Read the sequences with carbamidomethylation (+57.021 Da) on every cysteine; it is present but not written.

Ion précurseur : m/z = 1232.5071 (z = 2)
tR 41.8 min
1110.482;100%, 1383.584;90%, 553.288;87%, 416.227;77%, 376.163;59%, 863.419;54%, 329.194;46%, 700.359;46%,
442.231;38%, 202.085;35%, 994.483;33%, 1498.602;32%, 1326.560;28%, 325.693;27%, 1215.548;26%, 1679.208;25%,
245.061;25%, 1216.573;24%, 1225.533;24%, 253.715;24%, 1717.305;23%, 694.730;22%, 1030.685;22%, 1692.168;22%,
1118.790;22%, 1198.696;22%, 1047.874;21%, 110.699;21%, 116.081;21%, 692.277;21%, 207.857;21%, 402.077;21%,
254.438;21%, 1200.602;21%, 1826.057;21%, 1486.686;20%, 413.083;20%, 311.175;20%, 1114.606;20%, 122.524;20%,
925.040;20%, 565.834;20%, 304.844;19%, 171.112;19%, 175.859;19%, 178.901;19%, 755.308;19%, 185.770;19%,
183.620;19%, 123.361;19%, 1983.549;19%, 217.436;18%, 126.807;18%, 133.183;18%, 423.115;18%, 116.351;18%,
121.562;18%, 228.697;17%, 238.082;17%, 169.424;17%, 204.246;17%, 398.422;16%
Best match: NSADGLNM(ox)FDGTDSCYFHSGPR - 0.90
Theoretical neutral mass: 2462.9856 Da; Mass error: +5.7 ppm; Cleavages seen: 10 of 21; Source protein: 1,4-alpha-glucan-branching enzyme (GBE1, Q04446); Position in protein: 295-316; Precursor neutral mass: 2463.000 Da; Residues whose order the peaks leave open: N1-S2, A3-F9, T12-D13, S14-C15, G20-R22
What each peak is: b2 = 202.09, y3 = 329.19, y4 = 416.23, y5 = 553.29, y6 = 700.36, y7 = 863.42, y9 = 1110.48, y11 = 1326.56, y12 = 1383.58, y13 = 1498.60

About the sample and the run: In terms of species, the sample is from Homo sapiens. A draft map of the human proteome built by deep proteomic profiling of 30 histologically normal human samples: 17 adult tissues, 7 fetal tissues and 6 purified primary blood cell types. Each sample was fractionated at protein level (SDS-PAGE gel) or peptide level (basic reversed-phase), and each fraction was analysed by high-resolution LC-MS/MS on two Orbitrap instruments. Digestion protease: trypsin. Which fragmentation method? HCD.